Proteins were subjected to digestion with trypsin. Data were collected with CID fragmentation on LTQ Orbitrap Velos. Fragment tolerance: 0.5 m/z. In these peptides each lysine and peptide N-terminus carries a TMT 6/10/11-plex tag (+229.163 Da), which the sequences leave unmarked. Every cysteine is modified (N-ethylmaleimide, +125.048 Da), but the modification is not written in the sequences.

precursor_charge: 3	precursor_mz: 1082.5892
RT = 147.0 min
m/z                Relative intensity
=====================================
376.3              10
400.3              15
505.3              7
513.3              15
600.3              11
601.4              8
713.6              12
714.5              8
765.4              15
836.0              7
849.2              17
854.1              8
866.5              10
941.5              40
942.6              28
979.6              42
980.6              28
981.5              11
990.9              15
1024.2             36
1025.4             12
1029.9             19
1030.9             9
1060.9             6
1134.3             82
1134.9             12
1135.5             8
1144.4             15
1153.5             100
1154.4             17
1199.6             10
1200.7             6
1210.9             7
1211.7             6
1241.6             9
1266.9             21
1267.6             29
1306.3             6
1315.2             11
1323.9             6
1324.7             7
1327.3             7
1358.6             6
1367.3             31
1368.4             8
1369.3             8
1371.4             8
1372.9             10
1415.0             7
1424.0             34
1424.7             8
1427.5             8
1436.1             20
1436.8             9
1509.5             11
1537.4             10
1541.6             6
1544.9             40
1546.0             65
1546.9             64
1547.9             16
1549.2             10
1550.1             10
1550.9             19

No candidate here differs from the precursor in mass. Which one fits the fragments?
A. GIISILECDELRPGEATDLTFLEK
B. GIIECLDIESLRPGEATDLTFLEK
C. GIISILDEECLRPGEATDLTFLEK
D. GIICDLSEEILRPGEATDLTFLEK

Select C (GIISILDEECLRPGEATDLTFLEK). Number of matched b and y ions: 23 for A, 20 for B, 27 for C and 20 for D.

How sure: 99%
Explained peaks:
| m/z | ion |
|---|---|
| 376.3 | y1 |
| 400.3 | b2 |
| 505.3 | y2 |
| 513.3 | b3 |
| 600.3 | b4 or y3-H2O |
| 713.6 | b5 |
| 765.4 | y4 |
| 849.2 | b12^2 |
| 866.5 | y5 |
| 941.5 | b7 |
| 942.6 | b7 isotope |
| 979.6 | y6 |
| 980.6 | y6 isotope |
| 990.9 | b15^2 |
| 1024.2 | y15^2 |
| 1134.3 | b18^2 |
| 1153.5 | y17^2 |
| 1199.6 | b9 |
| 1200.7 | b9 isotope |
| 1210.9 | y18^2 |
| 1241.6 | b20^2 |
| 1267.6 | y19^2 |
| 1323.9 | y20^2 |
| 1367.3 | y21^2 |
| 1371.4 | b22^2 |
| 1424.0 | y22^2 |
| 1436.1 | b23^2 |